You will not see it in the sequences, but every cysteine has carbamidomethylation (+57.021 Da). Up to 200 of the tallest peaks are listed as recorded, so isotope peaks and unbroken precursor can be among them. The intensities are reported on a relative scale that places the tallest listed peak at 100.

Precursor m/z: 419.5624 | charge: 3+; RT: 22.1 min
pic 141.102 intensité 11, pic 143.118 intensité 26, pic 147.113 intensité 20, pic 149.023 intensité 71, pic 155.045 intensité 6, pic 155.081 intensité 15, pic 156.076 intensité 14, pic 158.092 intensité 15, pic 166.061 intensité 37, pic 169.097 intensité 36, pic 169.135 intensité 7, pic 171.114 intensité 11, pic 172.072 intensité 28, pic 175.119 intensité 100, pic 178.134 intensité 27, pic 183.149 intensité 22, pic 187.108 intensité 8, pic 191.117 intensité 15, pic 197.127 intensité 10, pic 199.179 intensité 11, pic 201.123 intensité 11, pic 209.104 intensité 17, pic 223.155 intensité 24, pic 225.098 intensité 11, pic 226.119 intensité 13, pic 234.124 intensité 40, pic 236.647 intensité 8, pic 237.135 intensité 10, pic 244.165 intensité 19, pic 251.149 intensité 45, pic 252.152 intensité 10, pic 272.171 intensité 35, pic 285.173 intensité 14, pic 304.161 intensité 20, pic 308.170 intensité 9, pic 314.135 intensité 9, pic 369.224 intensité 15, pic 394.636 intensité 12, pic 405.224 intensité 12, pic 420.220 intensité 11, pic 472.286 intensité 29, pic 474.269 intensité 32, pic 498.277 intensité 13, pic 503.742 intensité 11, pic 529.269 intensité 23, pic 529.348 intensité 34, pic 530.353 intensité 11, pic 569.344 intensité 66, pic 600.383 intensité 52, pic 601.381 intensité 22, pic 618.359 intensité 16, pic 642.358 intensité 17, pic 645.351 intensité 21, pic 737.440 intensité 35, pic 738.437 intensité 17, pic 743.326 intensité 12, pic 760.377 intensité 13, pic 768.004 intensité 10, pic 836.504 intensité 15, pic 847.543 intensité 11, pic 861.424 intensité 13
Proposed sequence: GIKPTDFSHVR
Probability: 0.99
Modified residues: none
Formula: C56H89N17O16
Monoisotopic mass: 1255.6673 Da
Mass error: -1.5 ppm
Matched intensity: 17%
Cleavages seen: 6 of 10
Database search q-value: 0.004
Taxon: Madurella mycetomatis
Precursor neutral mass: 1255.665 Da
Interpreted peaks: 141.10 [b3-H2O++], 143.12 [a2], 158.09 [y1-NH3], 171.11 [b2], 175.12 [y1], 498.28 [y4], 645.35 [y5], 760.38 [y6], 861.42 [y7]

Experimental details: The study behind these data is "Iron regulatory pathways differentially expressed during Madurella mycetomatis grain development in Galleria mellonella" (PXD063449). Source species: Madurella mycetomatis. Recorded for this sample: strain: MM55; material: mycelia; treatment: iron limitation; time: 7 days; medium: iron-deplete yeast nitrogen base with glucose and glutamine, pH 6.5; extract: SDS lysate, FASP tryptic digest. The proteins underwent trypsin digestion. Spectra from Q Exactive, fragmentation method HCD.